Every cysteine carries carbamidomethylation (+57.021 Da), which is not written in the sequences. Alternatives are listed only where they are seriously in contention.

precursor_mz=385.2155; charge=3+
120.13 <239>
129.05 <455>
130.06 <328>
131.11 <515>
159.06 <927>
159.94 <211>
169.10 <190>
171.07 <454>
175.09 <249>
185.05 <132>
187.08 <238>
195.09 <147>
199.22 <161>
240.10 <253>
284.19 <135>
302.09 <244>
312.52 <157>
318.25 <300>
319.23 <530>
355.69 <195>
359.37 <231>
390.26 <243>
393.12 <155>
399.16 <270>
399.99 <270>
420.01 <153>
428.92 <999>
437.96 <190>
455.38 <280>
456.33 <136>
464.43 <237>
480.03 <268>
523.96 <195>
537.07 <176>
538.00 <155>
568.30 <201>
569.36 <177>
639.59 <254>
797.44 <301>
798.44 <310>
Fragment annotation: y3 +GNK (318.25), y4 +H (455.38), y5 +I (568.30), y6 +A (639.59), y7^2 +A (355.69), y8 +S (797.44), y8^2 (399.16), b2 +AS (159.06), y1-H2O (129.05), b3-H2O (240.10), a2 (131.11)
Best match: ASVVSAAIHGNK 0.99
PTMs: none | Molecular formula: C49H84N16O16 | Calculated monoisotopic mass: 1152.6251 Da | Error: -0.4 ppm | Cleavages seen: 7 of 11 | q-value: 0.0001 | Source protein: DEAD-box ATP-dependent RNA helicase RhpA (Mchl_2794, B7KPP7) | Residues: 268-279 | Organism: Methylorubrum extorquens

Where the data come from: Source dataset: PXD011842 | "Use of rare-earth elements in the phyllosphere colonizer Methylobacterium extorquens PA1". Sample: Methylorubrum extorquens PA1. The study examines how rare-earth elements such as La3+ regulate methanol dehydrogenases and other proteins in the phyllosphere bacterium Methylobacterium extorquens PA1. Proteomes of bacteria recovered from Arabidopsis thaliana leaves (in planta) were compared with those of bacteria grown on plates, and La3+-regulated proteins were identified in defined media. Conditions of this sample: strain: PA1; material: bacterial cells. Cleaved with trypsin. Fragment spectra were generated by HCD and measured on Orbitrap Fusion. MS2 resolution: low (0.5 m/z tolerance).